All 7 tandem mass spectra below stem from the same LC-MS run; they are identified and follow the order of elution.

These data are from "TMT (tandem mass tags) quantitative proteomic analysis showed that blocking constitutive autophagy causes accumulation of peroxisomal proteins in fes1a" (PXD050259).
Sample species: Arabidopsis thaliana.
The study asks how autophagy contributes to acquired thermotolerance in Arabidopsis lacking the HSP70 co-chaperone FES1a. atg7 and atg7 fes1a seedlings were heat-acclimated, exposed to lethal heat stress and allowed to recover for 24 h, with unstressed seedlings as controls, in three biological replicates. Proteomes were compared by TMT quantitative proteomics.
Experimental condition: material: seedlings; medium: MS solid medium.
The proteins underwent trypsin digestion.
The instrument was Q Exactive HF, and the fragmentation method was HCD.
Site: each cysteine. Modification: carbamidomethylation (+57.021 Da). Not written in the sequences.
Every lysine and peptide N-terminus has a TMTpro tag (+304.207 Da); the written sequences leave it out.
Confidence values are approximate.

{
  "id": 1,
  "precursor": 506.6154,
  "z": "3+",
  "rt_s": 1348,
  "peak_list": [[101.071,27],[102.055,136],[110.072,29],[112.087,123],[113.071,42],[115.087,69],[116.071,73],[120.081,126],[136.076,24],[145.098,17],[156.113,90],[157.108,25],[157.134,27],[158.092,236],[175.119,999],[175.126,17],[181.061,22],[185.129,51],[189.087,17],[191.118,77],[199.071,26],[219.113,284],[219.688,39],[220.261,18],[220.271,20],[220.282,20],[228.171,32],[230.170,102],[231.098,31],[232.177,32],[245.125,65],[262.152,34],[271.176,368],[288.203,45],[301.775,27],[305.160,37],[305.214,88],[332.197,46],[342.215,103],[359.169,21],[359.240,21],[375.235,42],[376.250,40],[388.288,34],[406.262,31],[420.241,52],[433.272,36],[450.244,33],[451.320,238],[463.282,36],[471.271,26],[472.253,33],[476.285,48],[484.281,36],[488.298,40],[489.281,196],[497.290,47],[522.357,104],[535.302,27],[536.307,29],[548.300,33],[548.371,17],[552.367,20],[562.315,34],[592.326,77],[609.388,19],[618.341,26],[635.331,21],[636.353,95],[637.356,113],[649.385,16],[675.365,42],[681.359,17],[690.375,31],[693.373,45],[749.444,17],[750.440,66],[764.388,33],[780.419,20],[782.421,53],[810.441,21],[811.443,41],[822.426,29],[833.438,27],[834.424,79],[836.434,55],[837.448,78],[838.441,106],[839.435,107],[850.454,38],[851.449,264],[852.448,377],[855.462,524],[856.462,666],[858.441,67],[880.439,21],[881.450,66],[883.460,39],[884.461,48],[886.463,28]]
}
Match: ASETESSAK, probability 0.90
Explained peaks:
mz,ion
102.055,immonium E
305.214,cleaved tag
376.250,b1
451.320,y1
463.282,b2
522.357,y2
592.326,b3
609.388,y3
675.365,b4-H2O
693.373,b4

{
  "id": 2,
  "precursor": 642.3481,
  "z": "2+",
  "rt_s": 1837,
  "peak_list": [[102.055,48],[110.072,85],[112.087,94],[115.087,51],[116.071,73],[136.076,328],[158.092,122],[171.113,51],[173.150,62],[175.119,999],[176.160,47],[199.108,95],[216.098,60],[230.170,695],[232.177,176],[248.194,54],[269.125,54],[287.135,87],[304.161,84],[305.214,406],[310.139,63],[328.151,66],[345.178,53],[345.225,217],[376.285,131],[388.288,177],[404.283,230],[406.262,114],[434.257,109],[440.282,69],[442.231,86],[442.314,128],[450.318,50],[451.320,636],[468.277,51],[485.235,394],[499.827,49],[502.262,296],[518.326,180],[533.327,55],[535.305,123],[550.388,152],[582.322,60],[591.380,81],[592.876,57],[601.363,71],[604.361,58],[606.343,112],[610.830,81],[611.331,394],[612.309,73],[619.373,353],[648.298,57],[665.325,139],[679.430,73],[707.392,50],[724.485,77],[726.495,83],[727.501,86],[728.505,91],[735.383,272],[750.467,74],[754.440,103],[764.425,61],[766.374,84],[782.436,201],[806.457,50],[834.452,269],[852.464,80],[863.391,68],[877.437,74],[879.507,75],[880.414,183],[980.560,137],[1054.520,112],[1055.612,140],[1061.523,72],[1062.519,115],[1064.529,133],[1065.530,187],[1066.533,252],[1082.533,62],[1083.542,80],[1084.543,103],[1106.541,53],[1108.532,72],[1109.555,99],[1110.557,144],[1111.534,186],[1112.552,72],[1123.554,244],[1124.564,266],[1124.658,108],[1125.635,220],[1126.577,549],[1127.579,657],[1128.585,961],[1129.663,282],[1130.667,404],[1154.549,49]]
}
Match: VNTYPTER, probability 0.99
Explained peaks:
mz,ion
102.055,immonium E
112.087,immonium R-NH3
136.076,immonium Y
158.092,y1-NH3
175.119,y1
287.135,y2-NH3
304.161,y2
305.214,cleaved tag
310.139,internal PTE-H2O
328.151,internal PTE
376.285,a1
404.283,b1
485.235,y4-NH3
502.262,y4
518.326,b2
591.380,a3
601.363,b3-H2O
619.373,b3
648.298,y5-NH3
665.325,y5
754.440,a4
764.425,b4-H2O
766.374,y6
782.436,b4
863.391,y7-NH3
880.414,y7

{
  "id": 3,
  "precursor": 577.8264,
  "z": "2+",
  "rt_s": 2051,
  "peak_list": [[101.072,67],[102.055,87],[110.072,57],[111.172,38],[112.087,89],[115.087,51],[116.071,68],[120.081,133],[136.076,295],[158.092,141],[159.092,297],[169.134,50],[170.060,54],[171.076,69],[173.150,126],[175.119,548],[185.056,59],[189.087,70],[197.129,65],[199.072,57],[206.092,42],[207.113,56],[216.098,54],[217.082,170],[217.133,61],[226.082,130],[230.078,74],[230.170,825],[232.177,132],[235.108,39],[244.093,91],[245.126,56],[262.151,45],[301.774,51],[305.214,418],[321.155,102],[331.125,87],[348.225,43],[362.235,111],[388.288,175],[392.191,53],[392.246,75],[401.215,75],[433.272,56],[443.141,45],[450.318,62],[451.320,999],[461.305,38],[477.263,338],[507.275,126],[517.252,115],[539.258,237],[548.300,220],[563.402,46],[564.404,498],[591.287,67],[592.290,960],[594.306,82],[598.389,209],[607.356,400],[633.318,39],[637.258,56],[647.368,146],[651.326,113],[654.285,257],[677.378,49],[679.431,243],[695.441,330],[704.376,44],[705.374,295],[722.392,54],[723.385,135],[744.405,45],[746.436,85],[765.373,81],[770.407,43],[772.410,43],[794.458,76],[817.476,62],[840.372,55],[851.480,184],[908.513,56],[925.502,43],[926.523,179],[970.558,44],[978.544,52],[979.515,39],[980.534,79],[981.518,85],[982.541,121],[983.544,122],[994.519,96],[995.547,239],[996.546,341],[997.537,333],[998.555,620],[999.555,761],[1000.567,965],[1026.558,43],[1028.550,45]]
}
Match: QDVVAYR, probability 0.90
Explained peaks:
mz,ion
101.072,immonium Q
112.087,immonium R-NH3
136.076,immonium Y
158.092,y1-NH3
175.119,y1
305.214,cleaved tag
321.155,y2-NH3
392.191,y3-NH3
433.272,b1
548.300,b2
607.356,y5
647.368,b3
704.376,y6-H2O
746.436,b4
817.476,b5
980.534,b6

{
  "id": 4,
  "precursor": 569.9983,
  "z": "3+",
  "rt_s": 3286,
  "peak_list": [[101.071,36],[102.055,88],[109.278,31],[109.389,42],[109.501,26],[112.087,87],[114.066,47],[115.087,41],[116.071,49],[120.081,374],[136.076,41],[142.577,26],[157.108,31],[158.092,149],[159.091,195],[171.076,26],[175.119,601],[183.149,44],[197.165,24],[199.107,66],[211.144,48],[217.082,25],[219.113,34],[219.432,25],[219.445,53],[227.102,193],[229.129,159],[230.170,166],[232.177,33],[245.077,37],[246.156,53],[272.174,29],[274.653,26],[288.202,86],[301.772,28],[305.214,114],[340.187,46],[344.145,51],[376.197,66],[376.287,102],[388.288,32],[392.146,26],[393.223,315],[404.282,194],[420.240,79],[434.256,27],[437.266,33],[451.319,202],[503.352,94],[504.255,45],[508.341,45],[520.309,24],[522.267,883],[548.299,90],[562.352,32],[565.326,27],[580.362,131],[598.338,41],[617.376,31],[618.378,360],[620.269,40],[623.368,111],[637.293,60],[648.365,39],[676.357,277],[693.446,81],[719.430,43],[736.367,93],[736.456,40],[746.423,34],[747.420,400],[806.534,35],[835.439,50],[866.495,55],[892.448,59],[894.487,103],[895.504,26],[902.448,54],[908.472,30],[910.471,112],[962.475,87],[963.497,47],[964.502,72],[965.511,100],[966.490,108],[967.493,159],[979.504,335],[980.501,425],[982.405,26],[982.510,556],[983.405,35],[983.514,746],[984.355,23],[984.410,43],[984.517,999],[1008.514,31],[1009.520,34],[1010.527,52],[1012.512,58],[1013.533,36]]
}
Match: DQQPELLEK, probability 0.90
Explained peaks:
mz,ion
101.071,immonium Q
102.055,immonium E
305.214,cleaved tag
420.240,b1
451.319,y1
520.309,a2
548.299,b2
562.352,y2-H2O
580.362,y2
648.365,a3
676.357,b3
693.446,y3
806.534,y4
902.448,b5
Apparently also in the isolation window: VVDEFAR, 2+, precursor 570.32. Ions: y1 175.119, y2 246.156, y3 393.223, b2 503.352, y4 522.267, b3 618.378, y5 637.293, y6 736.367, b4 747.420, b5 894.487

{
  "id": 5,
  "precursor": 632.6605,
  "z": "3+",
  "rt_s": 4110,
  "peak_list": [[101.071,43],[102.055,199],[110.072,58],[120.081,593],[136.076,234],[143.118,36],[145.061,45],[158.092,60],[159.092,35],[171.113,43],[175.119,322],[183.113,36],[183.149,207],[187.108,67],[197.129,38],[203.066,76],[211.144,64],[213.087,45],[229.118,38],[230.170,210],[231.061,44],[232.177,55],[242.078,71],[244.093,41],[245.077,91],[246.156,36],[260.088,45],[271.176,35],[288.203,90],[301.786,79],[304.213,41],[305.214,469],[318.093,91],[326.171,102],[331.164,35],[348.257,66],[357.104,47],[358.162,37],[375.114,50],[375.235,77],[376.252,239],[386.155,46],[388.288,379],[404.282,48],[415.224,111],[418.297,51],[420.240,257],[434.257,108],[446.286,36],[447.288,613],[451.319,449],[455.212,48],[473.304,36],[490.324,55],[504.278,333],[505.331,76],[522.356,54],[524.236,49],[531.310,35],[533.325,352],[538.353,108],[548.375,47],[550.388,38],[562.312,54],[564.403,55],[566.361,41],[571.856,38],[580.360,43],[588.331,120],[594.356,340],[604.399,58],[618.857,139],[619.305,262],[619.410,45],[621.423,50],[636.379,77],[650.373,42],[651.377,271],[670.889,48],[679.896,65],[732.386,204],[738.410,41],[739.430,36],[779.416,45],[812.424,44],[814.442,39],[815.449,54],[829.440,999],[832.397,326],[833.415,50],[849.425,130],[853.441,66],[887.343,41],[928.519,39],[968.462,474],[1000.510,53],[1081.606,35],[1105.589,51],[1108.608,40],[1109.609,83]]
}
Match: AAFGSDDVPLDESIR, probability 0.99
Explained peaks:
mz,ion
102.055,immonium E
120.081,immonium F
145.061,internal GS
158.092,y1-NH3
175.119,y1
183.149,internal PL-CO
197.129,internal VP
203.066,internal SD
211.144,internal PL
229.118,internal LD
231.061,internal DD
242.078,internal GSD-H2O
245.077,internal DE
260.088,internal GSD
271.176,y2-NH3
288.203,y2
305.214,cleaved tag
318.093,internal SDD
326.171,internal PLD
348.257,a1
358.162,internal LDE
375.114,internal GSDD
375.235,y3
376.252,b1
415.224,y7++
447.288,b2
455.212,internal PLDE
504.278,y4
566.361,a3
594.356,b3
619.305,y5
651.377,b4
732.386,y6
738.410,b5
829.440,y7
853.441,b6
968.462,b7

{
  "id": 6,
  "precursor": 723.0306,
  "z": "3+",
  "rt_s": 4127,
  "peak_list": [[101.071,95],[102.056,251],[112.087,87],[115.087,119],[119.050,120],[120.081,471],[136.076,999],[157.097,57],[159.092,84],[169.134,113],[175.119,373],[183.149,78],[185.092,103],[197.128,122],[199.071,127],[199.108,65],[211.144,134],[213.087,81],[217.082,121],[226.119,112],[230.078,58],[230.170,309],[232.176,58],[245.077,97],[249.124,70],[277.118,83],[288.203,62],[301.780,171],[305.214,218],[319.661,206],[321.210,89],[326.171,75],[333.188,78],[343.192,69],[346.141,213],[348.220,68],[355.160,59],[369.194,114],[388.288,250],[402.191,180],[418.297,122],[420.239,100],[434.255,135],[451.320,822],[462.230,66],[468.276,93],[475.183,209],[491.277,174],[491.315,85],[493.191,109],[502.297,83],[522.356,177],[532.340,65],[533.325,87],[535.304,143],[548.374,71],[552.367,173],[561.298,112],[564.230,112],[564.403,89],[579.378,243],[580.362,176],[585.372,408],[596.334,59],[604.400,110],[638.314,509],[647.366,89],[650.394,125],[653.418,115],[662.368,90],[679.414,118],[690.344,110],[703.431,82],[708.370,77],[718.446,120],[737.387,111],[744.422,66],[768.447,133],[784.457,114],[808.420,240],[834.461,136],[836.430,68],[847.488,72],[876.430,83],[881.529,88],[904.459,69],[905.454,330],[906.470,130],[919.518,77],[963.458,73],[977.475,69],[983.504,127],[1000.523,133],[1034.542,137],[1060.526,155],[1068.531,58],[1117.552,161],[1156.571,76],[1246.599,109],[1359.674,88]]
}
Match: DAM[Oxidation]VALEGPSWEVETGR, probability 0.99
Explained peaks:
mz,ion
102.056,immonium E
112.087,immonium R-NH3
159.092,immonium W
175.119,y1
305.214,cleaved tag
333.188,y3
420.239,b1
462.230,y4
491.277,b2
561.298,y5
638.314,b3
690.344,y6
737.387,b4
744.422,b5-CH4SO
808.420,b5
876.430,y7
963.458,y8
1060.526,y9
1359.674,y12

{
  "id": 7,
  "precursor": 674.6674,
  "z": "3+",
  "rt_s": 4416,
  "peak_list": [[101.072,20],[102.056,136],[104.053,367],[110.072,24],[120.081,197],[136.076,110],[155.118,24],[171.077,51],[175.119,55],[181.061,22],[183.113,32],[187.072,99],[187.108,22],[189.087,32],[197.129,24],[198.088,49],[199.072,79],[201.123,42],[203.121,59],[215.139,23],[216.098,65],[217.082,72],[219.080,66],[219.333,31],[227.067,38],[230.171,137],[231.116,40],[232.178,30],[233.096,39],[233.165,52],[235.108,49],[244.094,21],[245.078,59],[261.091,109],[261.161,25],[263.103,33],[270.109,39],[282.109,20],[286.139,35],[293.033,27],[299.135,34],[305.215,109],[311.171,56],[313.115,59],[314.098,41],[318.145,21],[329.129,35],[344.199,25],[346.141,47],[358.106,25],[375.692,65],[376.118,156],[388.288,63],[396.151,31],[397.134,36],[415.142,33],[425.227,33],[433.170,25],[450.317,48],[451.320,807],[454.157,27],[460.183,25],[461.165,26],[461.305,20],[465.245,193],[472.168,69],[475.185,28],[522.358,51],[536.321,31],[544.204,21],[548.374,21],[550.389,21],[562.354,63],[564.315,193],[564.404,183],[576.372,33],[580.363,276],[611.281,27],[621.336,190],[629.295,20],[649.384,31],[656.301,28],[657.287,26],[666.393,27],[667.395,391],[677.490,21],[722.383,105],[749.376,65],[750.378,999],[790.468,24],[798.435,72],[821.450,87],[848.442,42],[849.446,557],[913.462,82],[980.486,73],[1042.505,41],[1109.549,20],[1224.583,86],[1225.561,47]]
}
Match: CVGEVMEDMSEK, probability 0.99
Explained peaks:
mz,ion
102.056,immonium E
104.053,immonium M
187.072,internal GE
189.087,internal SE-CO
199.072,internal SE-H2O
203.121,internal VM-CO
217.082,internal SE
219.080,internal MS
227.067,internal ED-H2O
231.116,internal VM
233.096,internal ME-CO
245.078,internal ED
261.091,internal ME
286.139,internal VGE
305.215,cleaved tag
358.106,internal MED-H2O
376.118,internal MED
451.320,y1
465.245,b1
475.185,internal VMED
536.321,a2
562.354,y2-H2O
564.315,b2
580.363,y2
621.336,b3
649.384,y3-H2O
667.395,y3
722.383,a4
750.378,b4
798.435,y4
821.450,a5
849.446,b5
913.462,y5
980.486,b6
1042.505,y6